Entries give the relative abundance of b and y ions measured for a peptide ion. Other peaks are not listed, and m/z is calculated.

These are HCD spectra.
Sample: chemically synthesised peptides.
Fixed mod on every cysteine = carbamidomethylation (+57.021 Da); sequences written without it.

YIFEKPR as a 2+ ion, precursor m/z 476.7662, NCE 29
175.119 (0.020) y1
272.172 (0.070) y2
277.155 (0.150) b2
338.692 (0.290) y5++
395.235 (0.130) y6++
400.267 (0.130) y3
424.223 (0.010) b3
529.309 (0.180) y4
676.378 (1.000) y5
789.462 (0.070) y6

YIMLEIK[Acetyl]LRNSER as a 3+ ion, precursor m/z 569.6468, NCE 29
175.119 (0.020) y1
277.155 (0.110) b2
408.195 (0.020) b3
472.767 (0.010) y7++
529.309 (0.060) y8++
593.831 (0.140) y9++
650.373 (0.230) y10++
715.893 (1.000) y11++
772.435 (0.080) y12++

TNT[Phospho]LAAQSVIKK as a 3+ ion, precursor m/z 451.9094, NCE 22
147.113 (0.280) y1
216.098 (0.400) b2
244.184 (0.060) y4++
275.208 (0.140) y2
287.700 (0.180) y5++
351.729 (0.090) y6++
387.248 (0.280) y7++
388.292 (0.290) y3
397.112 (0.180) b3
422.766 (0.830) y8++
479.308 (0.530) y9++
487.360 (0.220) y4
510.196 (0.090) b4
569.815 (0.420) y10++
574.392 (1.000) y5
581.233 (0.330) b5
626.837 (0.560) y11++
652.270 (0.100) b6
702.451 (0.120) y6
773.488 (0.090) y7
780.329 (0.060) b7
844.525 (0.090) y8

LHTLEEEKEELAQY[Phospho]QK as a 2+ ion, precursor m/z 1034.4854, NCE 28
251.150 (0.730) b2
275.171 (0.110) y2
352.198 (0.370) b3
518.201 (0.560) y3
594.325 (0.150) b5
646.260 (0.320) y4
717.297 (0.500) y5
723.367 (0.110) b6
830.381 (0.320) y6
852.410 (0.240) b7
897.403 (0.280) b14++
909.414 (1.000) y14++
959.423 (0.130) y7
961.433 (0.110) b15++
977.943 (0.270) y15++
980.505 (0.130) b8
1088.466 (0.130) y8
1109.547 (0.080) b9
1216.561 (0.350) y9
1238.590 (0.280) b10
1345.604 (0.120) y10
1351.674 (0.270) b11
1422.711 (0.270) b12
1550.770 (0.230) b13
1603.689 (0.160) y12
1716.773 (0.280) y13
1817.820 (0.260) y14

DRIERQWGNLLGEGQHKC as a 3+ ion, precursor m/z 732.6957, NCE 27
179.048 (0.546) y1
307.143 (0.727) y2
444.202 (0.273) y3
629.282 (0.091) y5
691.370 (0.182) b11++
784.402 (0.364) b13++
815.346 (0.182) y7
876.942 (0.909) b15++
945.472 (1.000) b16++

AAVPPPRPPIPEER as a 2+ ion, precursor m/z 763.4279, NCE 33
143.081 (0.080) b2
175.119 (0.410) y1
242.150 (0.140) b3
304.162 (0.750) y2
530.257 (0.080) y4
594.330 (0.060) y10++
642.857 (1.000) y11++
689.409 (0.060) b7
692.391 (0.090) y12++
837.446 (0.240) y7
996.599 (0.050) b10
1222.694 (0.420) b12
1351.737 (0.190) b13

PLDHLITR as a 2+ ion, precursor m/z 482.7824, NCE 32
175.119 (0.170) y1
211.144 (0.160) b2
276.167 (0.110) y2
320.200 (0.270) y5++
326.171 (0.220) b3
377.714 (0.260) y6++
389.251 (0.320) y3
434.256 (0.300) y7++
463.230 (0.100) b4
502.335 (0.480) y4
576.314 (0.090) b5
639.394 (0.790) y5
689.398 (0.040) b6
754.421 (1.000) y6
867.505 (0.410) y7

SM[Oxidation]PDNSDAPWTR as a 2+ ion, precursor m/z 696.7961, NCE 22
235.075 (0.310) b2
559.299 (0.100) y4
561.197 (0.010) b5
579.762 (1.000) y10++
630.336 (0.050) y5
653.280 (0.020) y11++
745.363 (0.030) y6
763.256 (0.010) b7
832.395 (0.040) y7
834.293 (0.020) b8
946.438 (0.040) y8
1061.465 (0.020) y9
1158.517 (0.680) y10

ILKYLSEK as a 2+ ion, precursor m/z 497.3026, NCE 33
147.113 (0.200) y1
227.175 (0.140) b2
276.155 (0.070) y2
355.270 (0.020) b3
363.187 (0.270) y3
384.219 (0.210) y6++
440.761 (0.190) y7++
476.271 (0.210) y4
518.334 (0.080) b4
631.418 (0.020) b5
639.335 (0.670) y5
767.430 (1.000) y6
847.492 (0.020) b7
880.514 (0.420) y7

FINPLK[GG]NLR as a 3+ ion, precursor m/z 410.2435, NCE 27
175.119 (0.080) y1
261.160 (0.180) b2
288.203 (0.070) y2
322.696 (0.050) y4++
375.203 (0.180) b3
379.238 (0.060) y5++
402.246 (0.390) y3
427.764 (1.000) y6++
472.255 (0.080) b4
484.785 (0.230) y7++
541.327 (0.010) y8++
585.340 (0.020) b5
644.384 (0.370) y4
757.468 (0.110) y5
854.521 (0.150) y6

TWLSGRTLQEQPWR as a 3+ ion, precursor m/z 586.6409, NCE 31
175.119 (0.030) y1
288.134 (0.190) b2
401.218 (0.010) b3
458.251 (0.040) y3
586.310 (0.110) y4
635.836 (0.060) y10++
679.352 (0.400) y11++
715.352 (0.020) y5
735.894 (1.000) y12++
828.934 (0.050) y13++
843.411 (0.020) y6

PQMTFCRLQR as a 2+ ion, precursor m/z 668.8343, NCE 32
175.119 (0.820) y1
226.119 (1.000) b2
303.178 (0.140) y2
357.159 (0.130) b3
416.262 (0.130) y3
458.207 (0.090) b4
556.279 (0.210) y8++
581.778 (0.060) b9++
921.407 (0.080) b7
980.509 (0.110) y7
1034.491 (0.110) b8
1111.550 (0.080) y8
1162.550 (0.380) b9
1239.609 (0.070) y9

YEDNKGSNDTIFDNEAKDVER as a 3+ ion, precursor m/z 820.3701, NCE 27
175.119 (0.222) y1
293.113 (0.222) b2
403.230 (0.222) y3
408.140 (0.111) b3
480.741 (0.333) y8++
518.257 (0.222) y4
538.254 (0.111) y9++
562.728 (0.222) b10++
611.789 (0.444) y10++
646.352 (0.222) y5
650.278 (0.111) b5
717.389 (0.333) y6
718.854 (0.222) y12++
876.905 (0.111) y15++
905.416 (1.000) y16++
960.474 (0.222) y8
969.464 (0.111) y17++
1075.501 (0.333) y9
1083.999 (0.222) y19++
1124.449 (0.111) b10
1222.570 (0.444) y10
1237.533 (0.111) b11